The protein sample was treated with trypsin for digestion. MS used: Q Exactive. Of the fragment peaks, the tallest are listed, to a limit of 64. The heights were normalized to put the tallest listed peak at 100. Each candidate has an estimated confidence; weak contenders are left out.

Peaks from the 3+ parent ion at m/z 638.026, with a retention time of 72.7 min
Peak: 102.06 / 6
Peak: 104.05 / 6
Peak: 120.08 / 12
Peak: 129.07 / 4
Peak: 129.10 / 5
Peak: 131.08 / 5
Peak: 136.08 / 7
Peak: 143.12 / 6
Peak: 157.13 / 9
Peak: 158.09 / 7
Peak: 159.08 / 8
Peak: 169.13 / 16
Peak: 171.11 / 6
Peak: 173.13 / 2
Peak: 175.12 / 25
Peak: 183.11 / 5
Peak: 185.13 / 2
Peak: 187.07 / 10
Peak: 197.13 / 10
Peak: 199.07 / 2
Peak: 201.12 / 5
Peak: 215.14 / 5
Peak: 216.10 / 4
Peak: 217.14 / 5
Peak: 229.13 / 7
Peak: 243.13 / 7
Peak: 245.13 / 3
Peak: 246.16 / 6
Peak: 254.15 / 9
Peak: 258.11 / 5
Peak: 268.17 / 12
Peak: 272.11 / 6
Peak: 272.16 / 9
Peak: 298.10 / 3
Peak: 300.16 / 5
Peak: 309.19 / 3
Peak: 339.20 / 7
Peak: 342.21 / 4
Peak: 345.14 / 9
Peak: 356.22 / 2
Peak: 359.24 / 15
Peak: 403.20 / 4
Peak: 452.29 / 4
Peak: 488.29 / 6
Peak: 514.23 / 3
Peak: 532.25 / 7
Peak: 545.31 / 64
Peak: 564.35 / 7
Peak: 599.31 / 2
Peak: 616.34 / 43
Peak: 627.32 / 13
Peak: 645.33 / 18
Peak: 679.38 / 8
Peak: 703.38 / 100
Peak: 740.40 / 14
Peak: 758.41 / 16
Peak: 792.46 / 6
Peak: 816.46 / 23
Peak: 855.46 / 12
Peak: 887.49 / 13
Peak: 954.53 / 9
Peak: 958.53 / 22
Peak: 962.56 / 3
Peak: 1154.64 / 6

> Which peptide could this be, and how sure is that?
IGTMIELPVAALSAGEIAR
Assignment confidence: fairly confident, 95%
Lower-ranked matches: none in contention

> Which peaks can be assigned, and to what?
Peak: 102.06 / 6 [imm(E)]
Peak: 104.05 / 6 [imm(M)]
Peak: 120.08 / 12 [n/a]
Peak: 129.07 / 4 [AG internal]
Peak: 129.10 / 5 [n/a]
Peak: 131.08 / 5 [GT-CO internal]
Peak: 136.08 / 7 [n/a]
Peak: 143.12 / 6 [a(2)]
Peak: 157.13 / 9 [AL-CO internal]
Peak: 158.09 / 7 [y(1)-NH3]
Peak: 159.08 / 8 [GT internal]
Peak: 169.13 / 16 [PV-CO internal]
Peak: 171.11 / 6 [b(2)]
Peak: 173.13 / 2 [LS-CO internal]
Peak: 175.12 / 25 [y(1)]
Peak: 183.11 / 5 [LS-H2O internal]
Peak: 185.13 / 2 [AL internal]
Peak: 187.07 / 10 [GE internal]
Peak: 197.13 / 10 [PV internal]
Peak: 199.07 / 2 [n/a]
Peak: 201.12 / 5 [LS internal]
Peak: 215.14 / 5 [IE-CO internal]
Peak: 216.10 / 4 [SAG internal]
Peak: 217.14 / 5 [MI-CO internal]
Peak: 229.13 / 7 [y(2)-NH3]
Peak: 243.13 / 7 [IE internal]
Peak: 245.13 / 3 [MI internal]
Peak: 246.16 / 6 [y(2)]
Peak: 254.15 / 9 [b(3)-H2O]
Peak: 258.11 / 5 [AGE internal]
Peak: 268.17 / 12 [PVA internal]
Peak: 272.11 / 6 [n/a]
Peak: 272.16 / 9 [b(3)]
Peak: 298.10 / 3 [n/a]
Peak: 300.16 / 5 [y(6)-NH3(2+)]
Peak: 309.19 / 3 [n/a]
Peak: 339.20 / 7 [PVAA internal]
Peak: 342.21 / 4 [y(3)-NH3]
Peak: 345.14 / 9 [SAGE internal]
Peak: 356.22 / 2 [IEL internal]
Peak: 359.24 / 15 [y(3)]
Peak: 403.20 / 4 [b(4)]
Peak: 452.29 / 4 [PVAAL internal]
Peak: 488.29 / 6 [y(4)]
Peak: 514.23 / 3 [n/a]
Peak: 532.25 / 7 [n/a]
Peak: 545.31 / 64 [y(5)]
Peak: 564.35 / 7 [n/a]
Peak: 599.31 / 2 [y(6)-NH3]
Peak: 616.34 / 43 [y(6)]
Peak: 627.32 / 13 [b(6)-H2O]
Peak: 645.33 / 18 [b(6)]
Peak: 679.38 / 8 [n/a]
Peak: 703.38 / 100 [y(7)]
Peak: 740.40 / 14 [b(7)-H2O]
Peak: 758.41 / 16 [b(7)]
Peak: 792.46 / 6 [n/a]
Peak: 816.46 / 23 [y(8)]
Peak: 855.46 / 12 [b(8)]
Peak: 887.49 / 13 [y(9)]
Peak: 954.53 / 9 [b(9)]
Peak: 958.53 / 22 [y(10)]
Peak: 962.56 / 3 [n/a]
Peak: 1154.64 / 6 [y(12)]

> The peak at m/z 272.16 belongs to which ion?
The peak at m/z 272.16 belongs to b(3), i.e. the first 3 residues (IGT), charge 1+.